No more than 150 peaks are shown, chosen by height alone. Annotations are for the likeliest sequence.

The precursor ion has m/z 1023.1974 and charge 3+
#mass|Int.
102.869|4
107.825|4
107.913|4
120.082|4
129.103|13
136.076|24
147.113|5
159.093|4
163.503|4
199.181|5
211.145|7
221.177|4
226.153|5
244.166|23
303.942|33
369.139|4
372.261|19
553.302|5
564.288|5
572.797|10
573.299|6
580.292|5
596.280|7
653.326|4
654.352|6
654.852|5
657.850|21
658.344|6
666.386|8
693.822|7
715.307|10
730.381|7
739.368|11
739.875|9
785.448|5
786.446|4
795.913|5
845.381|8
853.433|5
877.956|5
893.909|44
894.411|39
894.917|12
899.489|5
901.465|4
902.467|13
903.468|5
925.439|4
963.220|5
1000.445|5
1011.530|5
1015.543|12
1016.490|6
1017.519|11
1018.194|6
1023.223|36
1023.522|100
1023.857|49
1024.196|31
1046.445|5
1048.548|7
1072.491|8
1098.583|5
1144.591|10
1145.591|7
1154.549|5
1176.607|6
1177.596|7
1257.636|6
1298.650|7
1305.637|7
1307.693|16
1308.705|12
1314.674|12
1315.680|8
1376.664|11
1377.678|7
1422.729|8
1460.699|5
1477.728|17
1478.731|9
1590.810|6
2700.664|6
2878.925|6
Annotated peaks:
147.113 y1+
244.166 y2+
372.261 y3+
901.465 y7+
1048.548 y8+
1176.607 y9+
1305.637 y10+
653.326 y10++
1376.664 y11+
730.381 b7+
902.467 b9+
1015.543 b10+
1144.591 b11+
572.797 b11++
1314.674 b13+
657.850 b13++
1477.728 b14+
739.368 b14++
1590.810 b15+
795.913 b15++
129.103 y1-H2O+
226.153 y2-H2O+
580.292 y9-NH3++
564.288 b11-NH3++
1460.699 b14-NH3+
1017.519 p-NH3+++
120.082 immonium F
136.076 immonium Y
159.093 immonium W
573.299 b11++ isotope
739.875 b14++ isotope
903.468 b9+ isotope
1145.591 b11+ isotope
1315.680 b13+ isotope
1377.678 y11+ isotope
1478.731 b14+ isotope
Leading candidate: NGSTLKETAIELGYLTAEQFDEWVKPK
Estimated probability: 99%
PTMs: none
Elemental formula: C139H215N33O45
Mass error: +5.0 ppm
Matched intensity: 37%
Backbone bonds with an ion: 15 of 26
Precursor neutral mass: 3066.570 Da

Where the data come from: This sample is of Mus musculus origin. Experimental condition: genotype: wild type; health: healthy. Proteins were proteolysed with trypsin. The instrument was Q Exactive HF-X, and the fragmentation method was HCD.